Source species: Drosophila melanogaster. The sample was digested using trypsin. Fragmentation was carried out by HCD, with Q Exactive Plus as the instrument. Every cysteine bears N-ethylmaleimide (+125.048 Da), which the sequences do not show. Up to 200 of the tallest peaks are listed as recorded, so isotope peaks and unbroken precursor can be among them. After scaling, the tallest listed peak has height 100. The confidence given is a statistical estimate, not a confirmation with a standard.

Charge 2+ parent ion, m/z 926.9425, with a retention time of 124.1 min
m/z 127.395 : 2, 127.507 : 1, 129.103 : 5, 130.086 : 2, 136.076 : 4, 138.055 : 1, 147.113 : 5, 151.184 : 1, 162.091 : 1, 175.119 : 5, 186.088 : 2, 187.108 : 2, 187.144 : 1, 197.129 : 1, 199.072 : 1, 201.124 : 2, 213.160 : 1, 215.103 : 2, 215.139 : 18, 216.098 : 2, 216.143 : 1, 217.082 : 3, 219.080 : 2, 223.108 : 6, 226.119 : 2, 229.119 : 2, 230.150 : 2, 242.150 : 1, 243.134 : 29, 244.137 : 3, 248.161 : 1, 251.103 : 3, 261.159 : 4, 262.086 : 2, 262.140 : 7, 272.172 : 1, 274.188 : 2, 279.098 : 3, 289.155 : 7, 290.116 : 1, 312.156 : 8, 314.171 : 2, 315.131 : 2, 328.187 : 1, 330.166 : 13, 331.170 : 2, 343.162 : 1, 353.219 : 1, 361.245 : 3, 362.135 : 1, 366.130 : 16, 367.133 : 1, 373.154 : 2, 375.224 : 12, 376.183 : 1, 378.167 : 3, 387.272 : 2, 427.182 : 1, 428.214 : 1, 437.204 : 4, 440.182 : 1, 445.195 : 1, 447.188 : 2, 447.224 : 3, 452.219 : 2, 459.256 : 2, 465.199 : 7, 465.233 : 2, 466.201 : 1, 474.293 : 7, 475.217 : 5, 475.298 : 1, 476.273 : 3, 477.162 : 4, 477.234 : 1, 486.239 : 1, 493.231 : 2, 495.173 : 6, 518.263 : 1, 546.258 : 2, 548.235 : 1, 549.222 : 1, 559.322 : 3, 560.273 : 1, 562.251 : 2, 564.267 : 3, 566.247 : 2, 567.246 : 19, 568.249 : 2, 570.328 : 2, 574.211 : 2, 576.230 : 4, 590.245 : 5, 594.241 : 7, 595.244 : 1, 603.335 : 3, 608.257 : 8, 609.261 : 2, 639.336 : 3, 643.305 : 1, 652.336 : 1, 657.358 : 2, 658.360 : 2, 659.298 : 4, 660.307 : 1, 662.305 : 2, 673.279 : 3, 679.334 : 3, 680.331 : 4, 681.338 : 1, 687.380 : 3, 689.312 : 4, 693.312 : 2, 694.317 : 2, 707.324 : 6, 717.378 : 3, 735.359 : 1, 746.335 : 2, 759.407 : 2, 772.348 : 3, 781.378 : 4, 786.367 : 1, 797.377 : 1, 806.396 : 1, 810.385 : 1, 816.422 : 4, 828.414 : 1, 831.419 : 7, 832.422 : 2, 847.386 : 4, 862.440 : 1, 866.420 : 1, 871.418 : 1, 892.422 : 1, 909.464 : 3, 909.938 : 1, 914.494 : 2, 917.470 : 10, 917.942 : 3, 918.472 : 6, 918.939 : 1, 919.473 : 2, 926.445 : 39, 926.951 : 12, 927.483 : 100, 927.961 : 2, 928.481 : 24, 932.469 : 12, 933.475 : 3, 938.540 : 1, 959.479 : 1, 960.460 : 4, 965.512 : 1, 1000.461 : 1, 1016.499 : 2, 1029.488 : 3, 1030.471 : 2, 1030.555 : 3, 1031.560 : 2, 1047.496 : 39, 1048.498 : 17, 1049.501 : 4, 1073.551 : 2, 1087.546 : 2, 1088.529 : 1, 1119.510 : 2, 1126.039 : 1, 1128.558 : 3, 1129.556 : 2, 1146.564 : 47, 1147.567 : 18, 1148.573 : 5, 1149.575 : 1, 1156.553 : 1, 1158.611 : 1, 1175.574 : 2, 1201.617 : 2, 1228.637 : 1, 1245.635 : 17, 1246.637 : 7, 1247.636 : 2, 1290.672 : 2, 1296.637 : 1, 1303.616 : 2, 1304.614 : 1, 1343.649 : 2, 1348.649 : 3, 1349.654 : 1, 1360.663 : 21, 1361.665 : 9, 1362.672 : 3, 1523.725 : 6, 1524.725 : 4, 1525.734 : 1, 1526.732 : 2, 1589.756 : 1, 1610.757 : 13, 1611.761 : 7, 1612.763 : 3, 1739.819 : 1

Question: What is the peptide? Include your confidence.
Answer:
1) IESYDVVDTNNEVLDK - 0.99

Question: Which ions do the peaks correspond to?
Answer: 129.103 y1-H2O | 130.086 y1-NH3 | 136.076 imm(Y) | 147.113 y1 | 187.108 int. DV-CO | 199.072 int. ES-H2O | 201.124 int. EV-CO | 213.160 int. VL | 215.103 int. DV | 215.139 a2 | 216.098 int. TN | 216.143 a2 iso1 | 217.082 int. ES | 223.108 int. SY-CO | 229.119 int. EV | 243.134 b2 | 244.137 b2 iso1 | 251.103 int. SY | 262.140 y2 | 279.098 int. YD | 312.156 b3-H2O | 314.171 int. DVV | 328.187 int. VLD | 330.166 b3 | 331.170 b3 iso1 | 343.162 int. NEV | 366.130 int. SYD | 367.133 int. SYD iso1 | 375.224 y3 | 378.167 int. YDV | 465.199 int. SYDV | 465.233 a4 | 466.201 int. SYDV iso1 | 474.293 y4 | 475.217 b4-H2O | 475.298 y4 iso1 | 477.234 int. YDVV | 493.231 b4 | 495.173 int. ESYD | 590.245 b5-H2O | 603.335 y5 | 608.257 b5 | 609.261 b5 iso1 | 679.334 a6 | 689.312 b6-H2O | 707.324 b6 | 717.378 y6 | 806.396 b7 | 831.419 y7 | 832.422 y7 iso1 | 917.942 parent-H2O++ | 926.951 parent++ | 932.469 y8 | 933.475 y8 iso1 | 1029.488 y9-H2O | 1030.471 y9-NH3 | 1047.496 y9 | 1048.498 y9 iso1 | 1049.501 y9 iso2 | 1128.558 y10-H2O | 1129.556 y10-H2O iso1 | 1146.564 y10 | 1147.567 y10 iso1 | 1148.573 y10 iso2 | 1149.575 y10 iso3 | 1245.635 y11 | 1246.637 y11 iso1 | 1247.636 y11 iso2 | 1360.663 y12 | 1361.665 y12 iso1 | 1362.672 y12 iso2 | 1523.725 y13 | 1524.725 y13 iso1 | 1525.734 y13 iso2 | 1526.732 y13 iso3 | 1610.757 y14 | 1611.761 y14 iso1 | 1612.763 y14 iso2

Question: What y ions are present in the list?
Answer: y1, y2, y3, y4, y5, y6, y7, y8, y9, y10, y11, y12, y13 and y14.